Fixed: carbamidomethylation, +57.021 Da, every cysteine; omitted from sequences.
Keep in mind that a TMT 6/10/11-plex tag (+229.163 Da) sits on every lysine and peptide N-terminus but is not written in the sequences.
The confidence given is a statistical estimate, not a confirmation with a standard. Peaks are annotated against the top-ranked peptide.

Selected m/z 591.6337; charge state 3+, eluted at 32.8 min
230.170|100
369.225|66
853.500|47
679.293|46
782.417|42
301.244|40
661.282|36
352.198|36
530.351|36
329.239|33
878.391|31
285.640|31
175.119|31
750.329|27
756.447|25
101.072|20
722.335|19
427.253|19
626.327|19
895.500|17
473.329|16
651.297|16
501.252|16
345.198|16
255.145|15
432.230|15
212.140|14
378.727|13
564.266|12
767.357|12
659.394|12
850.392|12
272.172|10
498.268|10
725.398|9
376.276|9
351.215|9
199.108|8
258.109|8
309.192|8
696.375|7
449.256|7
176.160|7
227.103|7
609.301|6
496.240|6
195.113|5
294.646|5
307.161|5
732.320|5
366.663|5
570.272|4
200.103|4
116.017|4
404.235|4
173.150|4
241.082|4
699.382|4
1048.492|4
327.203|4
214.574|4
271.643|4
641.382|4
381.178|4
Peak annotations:
m/z 175.119: y1 +R
m/z 272.172: y2 +P
m/z 369.225: y3 +P
m/z 498.268: y4 +E
m/z 626.327: y5 +Q
m/z 725.398: y6 +V
m/z 782.417: y7 +G
m/z 895.500: y8 +L
m/z 345.198: b1 +D
m/z 432.230: b2 +S
m/z 679.293: b4 +CS
m/z 750.329: b5 +A
m/z 878.391: b6 +Q
m/z 1048.492: b8 +LG
m/z 255.145: y2-NH3
m/z 351.215: y3-H2O
m/z 352.198: y3-NH3
m/z 609.301: y5-NH3
m/z 661.282: b4-H2O
m/z 732.320: b5-H2O
m/z 404.235: a2
m/z 564.266: a3
m/z 651.297: a4
m/z 722.335: a5
m/z 850.392: a6
m/z 195.113: internal-PP
m/z 199.108: internal-EP-CO
m/z 200.103: internal-AQ
m/z 227.103: internal-EP
m/z 258.109: internal-QE
m/z 101.072: immonium Q
m/z 230.170: intact tag
Candidate sequences:
* DSCSAQLGVQEPPR	almost certain
Modified residues: only the fixed ones; Molecular formula: C70[13C]4H122N21[15N]O26S; Theoretical neutral mass: 1771.8726 Da; Precursor mass error: +3.8 ppm; Intensity explained: 62%; Backbone bonds with an ion: 12 of 13; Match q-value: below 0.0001; Protein: Titin (Ttn, A2ASS6); Position in protein: 8181-8194; Neutral mass: 1771.879 Da
Likely also present: VPPEGPK [z=2] - y1 376.276, y2 473.329, y3 530.351, y4 659.394, y5 756.447, y6 853.500

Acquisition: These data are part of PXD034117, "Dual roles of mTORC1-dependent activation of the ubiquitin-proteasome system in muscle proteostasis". Organism(s): Mus musculus. Experimental condition: material: skeletal muscle. Cleavage enzyme: trypsin. What were the spectra measured on? Q Exactive HF.